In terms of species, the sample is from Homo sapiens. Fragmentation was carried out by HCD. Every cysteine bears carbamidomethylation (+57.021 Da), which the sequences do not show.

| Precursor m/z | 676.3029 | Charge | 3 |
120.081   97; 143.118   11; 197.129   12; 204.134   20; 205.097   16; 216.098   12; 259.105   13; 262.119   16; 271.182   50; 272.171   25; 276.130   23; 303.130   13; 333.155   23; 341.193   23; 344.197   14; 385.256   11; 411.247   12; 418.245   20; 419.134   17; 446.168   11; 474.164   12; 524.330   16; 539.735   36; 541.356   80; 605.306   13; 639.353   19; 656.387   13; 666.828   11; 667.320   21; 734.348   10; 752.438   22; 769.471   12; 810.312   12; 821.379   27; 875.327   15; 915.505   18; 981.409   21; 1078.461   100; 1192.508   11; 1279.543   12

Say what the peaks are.
120.081 -> immonium F; 204.134 -> y_2; 205.097 -> int GF; 216.098 -> int SGA; 262.119 -> int GFG; 303.130 -> int SGAS; 333.155 -> b_4; 341.193 -> y_3; 474.164 -> int PCSE; 539.735 -> y_9++; 605.306 -> y_5; 734.348 -> y_6; 821.379 -> y_7; 981.409 -> y_8; 1078.461 -> y_9; 1192.508 -> y_10; 1279.543 -> y_11

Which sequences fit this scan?
AGFGLSGASSNPCSETYHGK [high, 99%]

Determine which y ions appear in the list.
y2, y3, y5, y6, y7, y8, y9, y10 and y11.

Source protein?
Carboxypeptidase A1 (CPA1, P15085), residues 259 to 278.

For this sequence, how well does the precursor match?
The error is +0.9 ppm, given a calculated m/z of 676.3023.

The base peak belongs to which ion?
m/z 1078.461 is y_9: the last 9 residues (PCSETYHGK), charge 1+.